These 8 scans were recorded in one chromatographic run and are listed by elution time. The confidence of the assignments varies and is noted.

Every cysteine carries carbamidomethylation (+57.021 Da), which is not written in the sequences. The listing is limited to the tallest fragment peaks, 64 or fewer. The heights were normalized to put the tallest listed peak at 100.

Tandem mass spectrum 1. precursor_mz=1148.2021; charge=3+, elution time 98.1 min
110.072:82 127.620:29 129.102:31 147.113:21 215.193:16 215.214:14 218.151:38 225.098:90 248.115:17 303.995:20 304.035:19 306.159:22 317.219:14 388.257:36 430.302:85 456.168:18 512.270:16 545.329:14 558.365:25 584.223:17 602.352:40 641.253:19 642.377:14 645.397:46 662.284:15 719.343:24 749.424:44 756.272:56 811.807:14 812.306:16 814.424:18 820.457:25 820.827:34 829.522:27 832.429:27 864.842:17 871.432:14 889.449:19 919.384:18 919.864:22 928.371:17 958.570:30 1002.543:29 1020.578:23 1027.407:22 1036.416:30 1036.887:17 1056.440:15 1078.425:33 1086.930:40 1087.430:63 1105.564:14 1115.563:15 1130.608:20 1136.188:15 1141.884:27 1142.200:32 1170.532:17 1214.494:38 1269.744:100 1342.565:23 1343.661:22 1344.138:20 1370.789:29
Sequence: HSACQGN[Deamidated]SSLGNHSSDSQSETPTLEALSGLGIAK selected as M+1 85%; else something unlisted 15%
PTMs: deamidation on N7 | Matched intensity: 62% | Measured neutral mass: 3441.584 Da (M+1 peak)
Marked peaks:
110.072 82 imm. H
127.620 29 none
129.102 31 y1-H2O
147.113 21 y1
215.193 16 none
215.214 14 none
218.151 38 y2
225.098 90 b2
248.115 17 none
303.995 20 none
304.035 19 none
306.159 22 none
317.219 14 none
388.257 36 y4
430.302 85 none
456.168 18 b4
512.270 16 internal PTLEA
545.329 14 none
558.365 25 y6
584.223 17 b5
602.352 40 none
641.253 19 b6
642.377 14 none
645.397 46 y7
662.284 15 none
719.343 24 none
749.424 44 none
756.272 56 b7
811.807 14 b16-H2O 2+
812.306 16 b16-NH3 2+
814.424 18 none
820.457 25 none
820.827 34 b16 2+
829.522 27 y9
832.429 27 none
864.842 17 none
871.432 14 none
889.449 19 none
919.384 18 none
919.864 22 b18-NH3 2+
928.371 17 b18 2+
958.570 30 y10
1002.543 29 none
1020.578 23 none
1027.407 22 b20-H2O 2+
1036.416 30 b20 2+
1036.887 17 none
1056.440 15 none
1078.425 33 b21-NH3 2+
1086.930 40 b21 2+
1087.430 63 b21 2+ 13C
1105.564 14 y22-H2O 2+
1115.563 15 none
1130.608 20 none
1136.188 15 none
1141.884 27 p-H2O 3+
1142.200 32 p-NH3 3+
1170.532 17 none
1214.494 38 b12
1269.744 100 y13
1342.565 23 b26 2+
1343.661 22 y27 2+
1344.138 20 none
1370.789 29 y14

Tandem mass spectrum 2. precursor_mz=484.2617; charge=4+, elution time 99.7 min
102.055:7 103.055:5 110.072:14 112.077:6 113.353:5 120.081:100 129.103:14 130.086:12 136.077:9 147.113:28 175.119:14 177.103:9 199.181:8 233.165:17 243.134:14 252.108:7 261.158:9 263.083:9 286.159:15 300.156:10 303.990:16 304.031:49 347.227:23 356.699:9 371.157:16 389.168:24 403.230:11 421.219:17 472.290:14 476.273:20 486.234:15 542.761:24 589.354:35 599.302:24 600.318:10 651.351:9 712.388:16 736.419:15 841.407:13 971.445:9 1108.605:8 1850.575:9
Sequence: NHHPLLEENLFIESLK selected as M+1 99%
PTMs: none | Matched intensity: 65% | Species: Helicobacter cinaedi | Measured neutral mass: 1933.018 Da (M+1 peak)
Marked peaks:
102.055 7 imm. E
103.055 5 none
110.072 14 imm. H
112.077 6 none
113.353 5 none
120.081 100 imm. F
129.103 14 y1-H2O
130.086 12 y1-NH3
136.077 9 none
147.113 28 y1
175.119 14 none
177.103 9 none
199.181 8 none
233.165 17 internal LF-CO
243.134 14 internal LE
252.108 7 b2
261.158 9 internal LF
263.083 9 none
286.159 15 none
300.156 10 b5 2+
303.990 16 none
304.031 49 none
347.227 23 y3
356.699 9 b6 2+
371.157 16 b3-H2O
389.168 24 b3
403.230 11 none
421.219 17 b7 2+
472.290 14 none
476.273 20 y4
486.234 15 none
542.761 24 b9 2+
589.354 35 y5
599.302 24 b5
600.318 10 none
651.351 9 none
712.388 16 b6
736.419 15 y6
841.407 13 none
971.445 9 none
1108.605 8 none
1850.575 9 none

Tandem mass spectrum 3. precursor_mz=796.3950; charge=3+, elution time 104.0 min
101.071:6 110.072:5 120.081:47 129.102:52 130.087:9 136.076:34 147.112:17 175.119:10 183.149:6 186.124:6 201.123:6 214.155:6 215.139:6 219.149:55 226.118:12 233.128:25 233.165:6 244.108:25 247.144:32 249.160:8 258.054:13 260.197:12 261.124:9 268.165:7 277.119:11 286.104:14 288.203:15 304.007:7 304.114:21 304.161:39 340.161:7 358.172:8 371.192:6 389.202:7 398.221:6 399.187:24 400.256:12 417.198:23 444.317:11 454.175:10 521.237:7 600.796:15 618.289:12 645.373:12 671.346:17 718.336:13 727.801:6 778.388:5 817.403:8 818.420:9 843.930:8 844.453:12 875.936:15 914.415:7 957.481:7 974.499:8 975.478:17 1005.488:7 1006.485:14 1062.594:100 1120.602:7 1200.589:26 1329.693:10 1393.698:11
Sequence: VFEPYN[Deamidated]GGKPYNM[Oxidation]EDAIALIK selected as M+1 85%; else something unlisted 15%
PTMs: deamidation on N6 and oxidation on M13 | Matched intensity: 33% | Measured neutral mass: 2386.163 Da (M+1 peak)
Marked peaks:
101.071 6 none
110.072 5 none
120.081 47 imm. F
129.102 52 y1-H2O
130.087 9 y1-NH3
136.076 34 imm. Y
147.112 17 y1
175.119 10 none
183.149 6 none
186.124 6 none
201.123 6 none
214.155 6 none
215.139 6 none
219.149 55 a2
226.118 12 none
233.128 25 none
233.165 6 none
244.108 25 none
247.144 32 b2
249.160 8 none
258.054 13 none
260.197 12 y2
261.124 9 none
268.165 7 none
277.119 11 none
286.104 14 none
288.203 15 none
304.007 7 none
304.114 21 none
304.161 39 none
340.161 7 none
358.172 8 b3-H2O
371.192 6 internal DAIA
389.202 7 none
398.221 6 none
399.187 24 none
400.256 12 none
417.198 23 none
444.317 11 y4
454.175 10 none
521.237 7 none
600.796 15 none
618.289 12 b5-H2O
645.373 12 none
671.346 17 none
718.336 13 none
727.801 6 none
778.388 5 none
817.403 8 none
818.420 9 y15 2+
843.930 8 none
844.453 12 none
875.936 15 y16 2+
914.415 7 none
957.481 7 none
974.499 8 none
975.478 17 none
1005.488 7 none
1006.485 14 none
1062.594 100 none
1120.602 7 none
1200.589 26 none
1329.693 10 none
1393.698 11 y12

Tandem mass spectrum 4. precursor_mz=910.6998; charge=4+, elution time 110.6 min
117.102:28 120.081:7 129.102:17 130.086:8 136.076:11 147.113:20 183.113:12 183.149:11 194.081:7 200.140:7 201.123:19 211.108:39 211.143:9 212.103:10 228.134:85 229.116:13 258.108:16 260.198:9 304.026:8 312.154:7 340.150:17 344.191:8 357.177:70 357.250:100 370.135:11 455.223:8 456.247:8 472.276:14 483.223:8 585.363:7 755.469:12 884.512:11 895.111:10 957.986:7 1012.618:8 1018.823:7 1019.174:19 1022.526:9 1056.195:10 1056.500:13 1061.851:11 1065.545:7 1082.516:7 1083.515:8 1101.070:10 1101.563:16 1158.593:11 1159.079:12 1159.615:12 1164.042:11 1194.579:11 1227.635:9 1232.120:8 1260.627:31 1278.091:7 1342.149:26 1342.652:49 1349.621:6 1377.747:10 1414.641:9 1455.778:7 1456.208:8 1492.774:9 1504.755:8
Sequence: VQEVEGSGGIYGFDASKGEHVDSMFKEGIIDPLK selected as M+1 99%
PTMs: none | Matched intensity: 72% | Species: Helicobacter cinaedi | Measured neutral mass: 3638.770 Da (M+1 peak)
Marked peaks:
117.102 28 none
120.081 7 imm. F
129.102 17 y1-H2O
130.086 8 y1-NH3
136.076 11 imm. Y
147.113 20 y1
183.113 12 none
183.149 11 internal PL-CO
194.081 7 none
200.140 7 a2
201.123 19 none
211.108 39 b2-NH3
211.143 9 internal PL
212.103 10 none
228.134 85 b2
229.116 13 none
258.108 16 internal QE
260.198 9 y2
304.026 8 none
312.154 7 none
340.150 17 b3-NH3
344.191 8 internal ASKG
357.177 70 b3
357.250 100 y3
370.135 11 none
455.223 8 none
456.247 8 b4
472.276 14 y4
483.223 8 none
585.363 7 y5
755.469 12 y7
884.512 11 y8
895.111 10 y24 3+
957.986 7 y17 2+
1012.618 8 y9
1018.823 7 b29 3+
1019.174 19 none
1022.526 9 none
1056.195 10 none
1056.500 13 b30 3+
1061.851 11 y30 3+
1065.545 7 y19 2+
1082.516 7 none
1083.515 8 none
1101.070 10 y20 2+
1101.563 16 y20 2+ 13C
1158.593 11 y21 2+
1159.079 12 none
1159.615 12 none
1164.042 11 none
1194.579 11 none
1227.635 9 none
1232.120 8 y22 2+
1260.627 31 y23 2+
1278.091 7 none
1342.149 26 y24 2+
1342.652 49 y24 2+ 13C
1349.621 6 none
1377.747 10 y12
1414.641 9 none
1455.778 7 none
1456.208 8 none
1492.774 9 y13
1504.755 8 none

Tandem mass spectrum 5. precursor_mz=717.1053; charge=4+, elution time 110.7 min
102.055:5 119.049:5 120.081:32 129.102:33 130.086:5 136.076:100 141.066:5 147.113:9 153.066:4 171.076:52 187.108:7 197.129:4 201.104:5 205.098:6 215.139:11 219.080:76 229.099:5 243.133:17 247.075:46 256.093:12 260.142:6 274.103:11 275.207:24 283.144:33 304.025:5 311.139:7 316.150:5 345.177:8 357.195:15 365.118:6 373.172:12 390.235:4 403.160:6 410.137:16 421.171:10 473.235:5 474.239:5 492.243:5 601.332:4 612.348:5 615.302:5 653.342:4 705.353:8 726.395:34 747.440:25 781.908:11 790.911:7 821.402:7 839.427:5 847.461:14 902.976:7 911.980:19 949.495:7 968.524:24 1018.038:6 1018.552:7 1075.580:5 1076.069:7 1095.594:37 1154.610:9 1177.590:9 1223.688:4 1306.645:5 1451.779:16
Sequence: DMYFGTDVLEIEPMKPNHPFLDKK selected as M+1 99%
PTMs: none | Matched intensity: 81% | Measured neutral mass: 2864.392 Da (M+1 peak)
Marked peaks:
102.055 5 imm. E
119.049 5 none
120.081 32 imm. F
129.102 33 y1-H2O
130.086 5 y1-NH3
136.076 100 imm. Y
141.066 5 none
147.113 9 y1
153.066 4 none
171.076 52 none
187.108 7 y3-NH3 2+
197.129 4 none
201.104 5 internal PM-CO
205.098 6 internal FG
215.139 11 internal LE-CO
219.080 76 a2
229.099 5 internal PM
243.133 17 internal LE
247.075 46 b2
256.093 12 internal GTD-H2O
260.142 6 internal MK
274.103 11 internal GTD
275.207 24 y2
283.144 33 internal YF-CO
304.025 5 none
311.139 7 internal YF
316.150 5 internal TDV
345.177 8 none
357.195 15 internal PMK
365.118 6 none
373.172 12 internal GTDV
390.235 4 y3
403.160 6 none
410.137 16 b3
421.171 10 internal FGTD
473.235 5 none
474.239 5 none
492.243 5 none
601.332 4 internal PFLDK
612.348 5 y10 2+
615.302 5 none
653.342 4 none
705.353 8 internal PMKPNH
726.395 34 y12 2+
747.440 25 y6
781.908 11 y13-H2O 2+
790.911 7 y13 2+
821.402 7 none
839.427 5 none
847.461 14 y14 2+
902.976 7 y15-H2O 2+
911.980 19 y15 2+
949.495 7 none
968.524 24 y16 2+
1018.038 6 none
1018.552 7 none
1075.580 5 y18 2+
1076.069 7 none
1095.594 37 y9
1154.610 9 y20 2+
1177.590 9 none
1223.688 4 y10
1306.645 5 none
1451.779 16 y12

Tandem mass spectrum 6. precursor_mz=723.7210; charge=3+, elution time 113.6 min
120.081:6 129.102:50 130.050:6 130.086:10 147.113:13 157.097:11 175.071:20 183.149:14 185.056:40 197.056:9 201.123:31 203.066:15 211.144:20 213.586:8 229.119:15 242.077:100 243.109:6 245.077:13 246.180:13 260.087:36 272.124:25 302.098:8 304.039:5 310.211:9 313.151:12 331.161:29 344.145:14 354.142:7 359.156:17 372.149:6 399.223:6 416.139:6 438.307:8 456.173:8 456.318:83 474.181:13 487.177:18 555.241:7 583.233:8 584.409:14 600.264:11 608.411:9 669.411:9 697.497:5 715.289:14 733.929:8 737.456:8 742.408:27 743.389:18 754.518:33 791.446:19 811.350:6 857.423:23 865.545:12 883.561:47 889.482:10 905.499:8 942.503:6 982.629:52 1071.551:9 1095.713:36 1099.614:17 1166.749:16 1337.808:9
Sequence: DSGVDIDEGNALVEGLKPLVK selected as M+1 99%
PTMs: none | Matched intensity: 79% | Species: Helicobacter cinaedi | Measured neutral mass: 2168.141 Da (M+1 peak)
Marked peaks:
120.081 6 none
129.102 50 y1-H2O
130.050 6 none
130.086 10 y1-NH3
147.113 13 y1
157.097 11 internal GV
175.071 20 a2
183.149 14 internal PL-CO
185.056 40 b2-H2O
197.056 9 none
201.123 31 internal DI-CO
203.066 15 b2
211.144 20 internal PL
213.586 8 none
229.119 15 internal DI
242.077 100 b3-H2O
243.109 6 internal GNA
245.077 13 internal DE
246.180 13 y2
260.087 36 b3
272.124 25 internal GVD
302.098 8 internal DEG
304.039 5 none
310.211 9 internal PLV
313.151 12 none
331.161 29 a4
344.145 14 internal DID
354.142 7 none
359.156 17 b4
372.149 6 internal EGNA
399.223 6 internal LVEG
416.139 6 internal DEGN
438.307 8 y4-H2O
456.173 8 b5-H2O
456.318 83 y4
474.181 13 b5
487.177 18 none
555.241 7 none
583.233 8 none
584.409 14 y5
600.264 11 none
608.411 9 none
669.411 9 y13 2+
697.497 5 y6
715.289 14 none
733.929 8 y14 2+
737.456 8 none
742.408 27 none
743.389 18 none
754.518 33 y7
791.446 19 y15 2+
811.350 6 none
857.423 23 none
865.545 12 y8-H2O
883.561 47 y8
889.482 10 none
905.499 8 y17 2+
942.503 6 none
982.629 52 y9
1071.551 9 none
1095.713 36 y10
1099.614 17 none
1166.749 16 y11
1337.808 9 y13

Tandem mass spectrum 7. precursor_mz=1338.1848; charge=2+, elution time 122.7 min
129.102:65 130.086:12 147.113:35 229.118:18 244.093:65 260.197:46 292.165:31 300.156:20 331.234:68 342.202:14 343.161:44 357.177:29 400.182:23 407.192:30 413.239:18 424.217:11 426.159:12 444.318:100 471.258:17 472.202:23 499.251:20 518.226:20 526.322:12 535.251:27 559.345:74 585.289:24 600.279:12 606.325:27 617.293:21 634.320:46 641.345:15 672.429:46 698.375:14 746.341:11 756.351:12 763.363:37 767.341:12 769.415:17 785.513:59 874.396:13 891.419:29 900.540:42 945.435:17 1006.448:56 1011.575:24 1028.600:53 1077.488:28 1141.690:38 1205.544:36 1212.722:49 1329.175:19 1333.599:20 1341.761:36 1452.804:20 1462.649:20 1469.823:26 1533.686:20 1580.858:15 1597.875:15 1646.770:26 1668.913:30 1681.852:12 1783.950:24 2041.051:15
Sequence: YKDQVEQDAQQEAIQDLLDLALK selected as M+1 99%
PTMs: none | Matched intensity: 90% | Species: Helicobacter cinaedi | Measured neutral mass: 2674.355 Da (M+1 peak)
Marked peaks:
129.102 65 y1-H2O
130.086 12 y1-NH3
147.113 35 y1
229.118 18 internal VE
244.093 65 internal DQ
260.197 46 y2
292.165 31 b2
300.156 20 internal DLA
331.234 68 y3
342.202 14 internal DLL
343.161 44 internal DQV
357.177 29 internal QVE
400.182 23 none
407.192 30 b3
413.239 18 internal LDLA
424.217 11 none
426.159 12 none
444.318 100 y4
471.258 17 internal KDQV
472.202 23 internal DQVE
499.251 20 none
518.226 20 b4-NH3
526.322 12 none
535.251 27 b4
559.345 74 y5
585.289 24 none
600.279 12 none
606.325 27 a5
617.293 21 b5-NH3
634.320 46 b5
641.345 15 none
672.429 46 y6
698.375 14 none
746.341 11 b6-NH3
756.351 12 none
763.363 37 b6
767.341 12 b13 2+
769.415 17 none
785.513 59 y7
874.396 13 b7-NH3
891.419 29 b7
900.540 42 y8
945.435 17 b16 2+
1006.448 56 b8
1011.575 24 y9-NH3
1028.600 53 y9
1077.488 28 b9
1141.690 38 y10
1205.544 36 b10
1212.722 49 y11
1329.175 19 p-NH3 2+
1333.599 20 b11
1341.761 36 y12
1452.804 20 y13-NH3
1462.649 20 b12
1469.823 26 y13
1533.686 20 b13
1580.858 15 y14-NH3
1597.875 15 y14
1646.770 26 b14
1668.913 30 y15
1681.852 12 none
1783.950 24 y16
2041.051 15 y18

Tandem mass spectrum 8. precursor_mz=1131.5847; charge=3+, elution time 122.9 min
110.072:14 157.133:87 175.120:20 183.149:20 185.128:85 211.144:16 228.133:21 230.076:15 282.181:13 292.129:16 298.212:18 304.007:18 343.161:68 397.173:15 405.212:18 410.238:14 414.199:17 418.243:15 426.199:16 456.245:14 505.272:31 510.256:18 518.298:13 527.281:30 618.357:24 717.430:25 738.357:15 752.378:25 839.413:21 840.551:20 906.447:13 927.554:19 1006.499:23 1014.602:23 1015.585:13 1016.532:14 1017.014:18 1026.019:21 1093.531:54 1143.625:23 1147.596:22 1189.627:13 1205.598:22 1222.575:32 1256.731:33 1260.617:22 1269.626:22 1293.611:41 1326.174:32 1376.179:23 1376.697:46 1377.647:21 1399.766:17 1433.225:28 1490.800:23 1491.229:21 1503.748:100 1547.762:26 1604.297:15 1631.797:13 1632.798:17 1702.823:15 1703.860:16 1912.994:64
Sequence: AIINDLTLQDMLHPLAQ[Deamidated]PLAESCEVLSSGVR selected as M+1 50%; else AIINDLTLQ[Deamidated]DMLHPLAQPLAESCEVLSSGVR selected as M+1 40%
Species: Helicobacter cinaedi | Measured neutral mass: 3391.732 Da (M+1 peak)
Marked peaks (first sequence):
110.072 14 imm. H
157.133 87 a2
175.120 20 y1
183.149 20 internal PL-CO
185.128 85 b2
211.144 16 internal PL
228.133 21 internal IN
230.076 15 internal ND
282.181 13 internal PLA
292.129 16 none
298.212 18 b3
304.007 18 none
343.161 68 internal IND
397.173 15 none
405.212 18 none
410.238 14 none
414.199 17 none
418.243 15 y4
426.199 16 none
456.245 14 internal IIND
505.272 31 y5
510.256 18 b5-NH3
518.298 13 none
527.281 30 b5
618.357 24 y6
717.430 25 y7
738.357 15 none
752.378 25 y14 2+
839.413 21 none
840.551 20 none
906.447 13 none
927.554 19 none
1006.499 23 y9
1014.602 23 none
1015.585 13 none
1016.532 14 none
1017.014 18 y19-H2O 2+
1026.019 21 y19 2+
1093.531 54 y10
1143.625 23 none
1147.596 22 none
1189.627 13 none
1205.598 22 y22 2+
1222.575 32 y11
1256.731 33 none
1260.617 22 y23-H2O 2+
1269.626 22 y23 2+
1293.611 41 y12
1326.174 32 y24 2+
1376.179 23 none
1376.697 46 y25 2+
1377.647 21 none
1399.766 17 none
1433.225 28 y26 2+
1490.800 23 none
1491.229 21 none
1503.748 100 y14
1547.762 26 y28 2+
1604.297 15 y29 2+
1631.797 13 none
1632.798 17 y15
1702.823 15 none
1703.860 16 y16
1912.994 64 none

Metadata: Species sampled: Helicobacter cinaedi CCUG 18818 = ATCC BAA-847. Recorded for this sample: strain: ATCC BAA-847. The protein sample was treated with trypsin for digestion. Acquisition instrument: Q Exactive HF.